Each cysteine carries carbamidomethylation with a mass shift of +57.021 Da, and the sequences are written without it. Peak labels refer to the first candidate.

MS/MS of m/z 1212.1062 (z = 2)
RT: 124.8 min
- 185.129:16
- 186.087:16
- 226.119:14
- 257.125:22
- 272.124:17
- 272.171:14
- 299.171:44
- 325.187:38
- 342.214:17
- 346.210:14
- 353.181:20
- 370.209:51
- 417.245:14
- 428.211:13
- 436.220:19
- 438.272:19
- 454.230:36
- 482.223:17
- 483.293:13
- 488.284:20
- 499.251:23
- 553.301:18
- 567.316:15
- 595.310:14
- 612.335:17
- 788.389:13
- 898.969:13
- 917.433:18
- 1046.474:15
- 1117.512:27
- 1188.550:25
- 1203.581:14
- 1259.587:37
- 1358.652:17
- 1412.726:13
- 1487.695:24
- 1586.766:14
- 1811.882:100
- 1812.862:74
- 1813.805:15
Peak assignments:
mz,ion
346.210,y3
417.245,y4
488.284,y5
788.389,y8
917.433,y9
1046.474,y10
1117.512,y11
1188.550,y12
1259.587,y13
1358.652,y14
1487.695,y15
1586.766,y16
1811.882,y19
185.129,b2
299.171,b3
370.209,b4
483.293,b5
612.335,b6
353.181,b4-NH3
595.310,b6-NH3
342.214,a4
186.087,AN internal
226.119,PGA internal
257.125,ANA internal
272.124,AAE internal
325.187,PGAV internal
428.211,NALE internal
454.230,PGAVE internal
553.301,PGAVEV internal
What it could be:
1) LANALEPGAVEVAAAEENADAAAQK: 99%
PTMs: none
Formula: C102H167N29O39
Calculated mass: 2422.1976 Da
Matched intensity: 75%
Cleavages seen: 17 of 24
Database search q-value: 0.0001
Protein match: Calponin homology domain-containing protein (chdp-1, P91027)
Measured neutral mass: 2422.198 Da
Order not shown by the fragments: L1-A2, P7-A9, N18-D20, A23-K25

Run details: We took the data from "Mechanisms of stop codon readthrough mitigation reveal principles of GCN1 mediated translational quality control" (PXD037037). Organisms in this study: Caenorhabditis elegans and Homo sapiens. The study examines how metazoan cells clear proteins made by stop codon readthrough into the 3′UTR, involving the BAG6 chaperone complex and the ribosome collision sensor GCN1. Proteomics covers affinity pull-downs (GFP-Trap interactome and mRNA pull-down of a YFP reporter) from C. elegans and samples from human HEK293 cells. Digestion was done with trypsin. Which instrument and fragmentation? Q Exactive HF and HCD.